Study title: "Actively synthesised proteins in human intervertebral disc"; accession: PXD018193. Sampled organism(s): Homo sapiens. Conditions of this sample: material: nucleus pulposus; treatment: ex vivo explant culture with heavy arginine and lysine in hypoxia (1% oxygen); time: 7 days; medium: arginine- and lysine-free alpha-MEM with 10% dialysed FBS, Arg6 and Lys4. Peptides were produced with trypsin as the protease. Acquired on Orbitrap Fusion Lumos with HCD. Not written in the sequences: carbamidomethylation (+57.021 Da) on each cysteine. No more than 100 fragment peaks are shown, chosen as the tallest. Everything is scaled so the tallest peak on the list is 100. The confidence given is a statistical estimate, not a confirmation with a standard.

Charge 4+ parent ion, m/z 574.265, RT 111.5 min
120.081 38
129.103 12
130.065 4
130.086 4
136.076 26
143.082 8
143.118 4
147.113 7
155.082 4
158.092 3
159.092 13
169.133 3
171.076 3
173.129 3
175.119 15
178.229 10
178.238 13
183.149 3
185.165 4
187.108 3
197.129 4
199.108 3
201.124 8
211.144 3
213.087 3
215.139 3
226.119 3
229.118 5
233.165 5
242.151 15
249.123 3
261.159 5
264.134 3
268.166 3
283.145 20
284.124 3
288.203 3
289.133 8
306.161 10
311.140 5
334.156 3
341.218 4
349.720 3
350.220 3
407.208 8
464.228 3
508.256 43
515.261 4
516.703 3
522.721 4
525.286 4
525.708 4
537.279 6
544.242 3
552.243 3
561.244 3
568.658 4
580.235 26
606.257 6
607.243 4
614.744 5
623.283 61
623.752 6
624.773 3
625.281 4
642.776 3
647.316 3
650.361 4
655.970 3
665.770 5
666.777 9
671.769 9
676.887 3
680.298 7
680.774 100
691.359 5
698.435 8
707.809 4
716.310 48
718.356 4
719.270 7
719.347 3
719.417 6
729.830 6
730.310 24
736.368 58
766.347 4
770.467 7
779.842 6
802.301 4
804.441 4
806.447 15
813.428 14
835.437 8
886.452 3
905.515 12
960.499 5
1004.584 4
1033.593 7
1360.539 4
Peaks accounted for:
mz,ion
175.119,y1 +R
306.161,y2 +M
407.208,y3 +T
508.256,y4 +T
623.283,y5 +D
736.368,y6 +L
835.437,y7 +V
680.298,y12++
729.830,y13++ +V
311.140,b2 +FY
1360.539,b12
158.092,y1-NH3
289.133,y2-NH3
606.257,y5-NH3
718.356,y6-H2O
719.347,y6-NH3
283.145,a2
284.124,EGP internal
120.081,F immonium
136.076,Y immonium
Sequence: FYEGPELVADSNVVLDTTMR and a calcium ion in place of two protons (+37.947 Da), position not fixed by the fragments
How sure: high
Alternative assignments: none
Protein's organism: Homo sapiens | Precursor neutral mass: 2293.031 Da